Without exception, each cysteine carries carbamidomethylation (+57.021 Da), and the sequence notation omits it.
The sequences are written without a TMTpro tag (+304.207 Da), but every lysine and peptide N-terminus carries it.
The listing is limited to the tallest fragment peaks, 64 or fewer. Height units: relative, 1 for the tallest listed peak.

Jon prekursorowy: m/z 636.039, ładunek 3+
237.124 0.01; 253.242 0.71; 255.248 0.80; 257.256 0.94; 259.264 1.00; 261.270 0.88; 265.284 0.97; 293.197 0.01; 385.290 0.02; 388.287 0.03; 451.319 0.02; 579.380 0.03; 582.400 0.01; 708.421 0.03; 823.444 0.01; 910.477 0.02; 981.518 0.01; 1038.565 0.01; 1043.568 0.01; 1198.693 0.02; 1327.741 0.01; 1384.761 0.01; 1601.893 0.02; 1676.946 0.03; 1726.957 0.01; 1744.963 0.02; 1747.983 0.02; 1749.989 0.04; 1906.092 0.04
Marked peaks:
451.319 → y1
579.380 → y3
708.421 → y4
823.444 → y5
910.477 → y6
981.518 → y7
1198.693 → b6
1327.741 → b7
1384.761 → b8
Assignment: KTSASDEGAK
Assignment confidence: 90%
Other contenders: -
Formula: C63[13C]21H143N15[15N]6O27; Intensity explained: 3%; Bonds covered: 7 of 9; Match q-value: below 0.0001; Neutral mass: 1905.095 Da; Residues the ladder does not order: K1-S3

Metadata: The sample analysed here came from Cricetulus griseus. Conditions of this sample: run type: fraction series; strain: CHO-K1 GS; material: cells; extract: tryptic peptides, high pH reversed-phase fraction; fraction: fraction 3. Digestion of the proteins employed trypsin. The mass spectrometer used for acquisition was timsTOF Pro.